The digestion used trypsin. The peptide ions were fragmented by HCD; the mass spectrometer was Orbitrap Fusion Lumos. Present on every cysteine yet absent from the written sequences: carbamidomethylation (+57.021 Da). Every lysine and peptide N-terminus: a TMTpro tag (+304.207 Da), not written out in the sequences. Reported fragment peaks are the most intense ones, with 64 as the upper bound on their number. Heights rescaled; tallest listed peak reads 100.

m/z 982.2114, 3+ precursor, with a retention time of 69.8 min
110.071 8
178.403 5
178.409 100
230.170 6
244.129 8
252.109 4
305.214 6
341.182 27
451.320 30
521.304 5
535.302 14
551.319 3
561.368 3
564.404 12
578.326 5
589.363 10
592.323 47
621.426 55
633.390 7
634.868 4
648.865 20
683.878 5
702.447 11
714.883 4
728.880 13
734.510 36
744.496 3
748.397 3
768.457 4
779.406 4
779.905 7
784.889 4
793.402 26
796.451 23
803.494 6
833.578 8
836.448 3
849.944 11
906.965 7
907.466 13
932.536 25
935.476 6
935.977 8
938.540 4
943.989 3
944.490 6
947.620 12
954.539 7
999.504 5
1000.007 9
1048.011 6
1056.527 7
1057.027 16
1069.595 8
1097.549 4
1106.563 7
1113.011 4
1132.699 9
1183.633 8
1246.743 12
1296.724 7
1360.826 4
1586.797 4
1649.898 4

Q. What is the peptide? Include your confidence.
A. NGLLTEHNICEINGQNVIGLK [confident]

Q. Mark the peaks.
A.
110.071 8 imm. H
178.403 5 n/a
178.409 100 n/a
230.170 6 n/a
244.129 8 n/a
252.109 4 int HN
305.214 6 cleaved tag
341.182 27 n/a
451.320 30 y_1
521.304 5 n/a
535.302 14 b_7^2+
551.319 3 n/a
561.368 3 a_3
564.404 12 y_2
578.326 5 n/a
589.363 10 b_3
592.323 47 b_8^2+
621.426 55 y_3
633.390 7 n/a
634.868 4 n/a
648.865 20 b_9^2+
683.878 5 n/a
702.447 11 b_4
714.883 4 n/a
728.880 13 b_10^2+
734.510 36 y_4
744.496 3 n/a
748.397 3 n/a
768.457 4 n/a
779.406 4 n/a
779.905 7 n/a
784.889 4 b_11-NH3^2+
793.402 26 b_11^2+
796.451 23 n/a
803.494 6 b_5
833.578 8 y_5
836.448 3 n/a
849.944 11 b_12^2+
906.965 7 b_13^2+
907.466 13 b_13^2+ isotope
932.536 25 b_6
935.476 6 b_14^2+
935.977 8 b_14^2+ isotope
938.540 4 n/a
943.989 3 n/a
944.490 6 n/a
947.620 12 y_6
954.539 7 n/a
999.504 5 b_15^2+
1000.007 9 b_15^2+ isotope
1048.011 6 b_16-NH3^2+
1056.527 7 b_16^2+
1057.027 16 b_16^2+ isotope
1069.595 8 b_7
1097.549 4 b_17-NH3^2+
1106.563 7 n/a
1113.011 4 n/a
1132.699 9 y_8
1183.633 8 b_8
1246.743 12 y_9
1296.724 7 b_9
1360.826 4 n/a
1586.797 4 n/a
1649.898 4 n/a

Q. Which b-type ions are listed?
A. b3, b4, b5, b6, b7, b8, b9, b10, b11, b12, b13, b14, b15 and b16.